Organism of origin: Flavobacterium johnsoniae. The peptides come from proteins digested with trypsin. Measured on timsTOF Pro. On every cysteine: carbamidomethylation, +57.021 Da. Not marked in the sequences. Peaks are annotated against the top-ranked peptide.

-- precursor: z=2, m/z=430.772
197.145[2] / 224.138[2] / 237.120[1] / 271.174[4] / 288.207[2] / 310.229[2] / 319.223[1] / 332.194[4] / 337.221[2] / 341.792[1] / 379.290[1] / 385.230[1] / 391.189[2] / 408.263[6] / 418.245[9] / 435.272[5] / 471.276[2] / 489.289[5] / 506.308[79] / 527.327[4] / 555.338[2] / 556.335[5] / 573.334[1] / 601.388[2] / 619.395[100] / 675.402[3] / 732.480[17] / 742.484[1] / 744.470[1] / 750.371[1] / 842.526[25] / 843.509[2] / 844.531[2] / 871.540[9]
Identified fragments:
288.207 y2 +LR
435.272 y3 +F
506.308 y4 +A
619.395 y5 +I
732.480 y6 +L
573.334 b5
271.174 y2-NH3
418.245 y3-NH3
489.289 y4-NH3
224.138 b2-H2O
337.221 b3-H2O
408.263 b4-H2O
555.338 b5-H2O
Top candidate: QLIAFLR (99%)
PTMs: none; Chemical formula: C41H69N11O9; Calculated monoisotopic mass: 859.5280 Da; Bond coverage: 5 of 6; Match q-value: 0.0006; Neutral mass: 859.529 Da; Order taken from the database: L6-R7